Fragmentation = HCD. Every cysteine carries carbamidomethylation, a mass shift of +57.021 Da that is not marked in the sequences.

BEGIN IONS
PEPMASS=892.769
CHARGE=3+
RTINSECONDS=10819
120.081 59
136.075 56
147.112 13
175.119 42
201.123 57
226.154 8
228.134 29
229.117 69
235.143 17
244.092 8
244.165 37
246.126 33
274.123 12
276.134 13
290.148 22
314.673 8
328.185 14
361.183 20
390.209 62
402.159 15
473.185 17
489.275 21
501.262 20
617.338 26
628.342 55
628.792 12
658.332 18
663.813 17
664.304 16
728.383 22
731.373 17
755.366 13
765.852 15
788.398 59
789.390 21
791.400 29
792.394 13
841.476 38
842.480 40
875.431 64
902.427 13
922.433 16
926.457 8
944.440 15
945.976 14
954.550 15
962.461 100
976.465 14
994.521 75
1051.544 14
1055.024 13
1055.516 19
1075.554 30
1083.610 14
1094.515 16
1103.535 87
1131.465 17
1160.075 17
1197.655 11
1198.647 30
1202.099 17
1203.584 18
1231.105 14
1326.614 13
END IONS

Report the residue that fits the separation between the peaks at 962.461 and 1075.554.
The gap amounts to 113.093; the matching residue is leucine or isoleucine (L/I) at residue mass 113.084.

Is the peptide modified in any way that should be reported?
Negative.

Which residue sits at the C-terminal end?
Arginine (R).

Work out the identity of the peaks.
ion	m/z
imm(F)	120.081
y1+	175.119
internal GAV	228.134
internal AFG	276.134
y3+	390.209
b4+	402.159
y4+	489.275
y6+	617.338
y7+	731.373
y8+	788.398
y9+	875.431
y10-H2O+	944.440
y10+	962.461
y11+	1075.554
y24++	1202.099
y13+	1203.584
b13+	1326.614

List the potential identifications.
ASDQVQNNGLIDAFGALSSGNGAVSQR
Confidence: 0.99

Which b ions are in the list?
b4 and b13.

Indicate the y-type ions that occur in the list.
y1, y3, y4, y6, y7, y8, y9, y10, y11, y13 and y24.

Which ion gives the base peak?
m/z 962.461 is assigned as y10+, that is, the last 10 residues (SSGNGAVSQR), charge 1+.

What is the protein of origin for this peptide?
Calcium-activated chloride channel regulator 1 (CLCA1, A8K7I4), residues 459 to 485.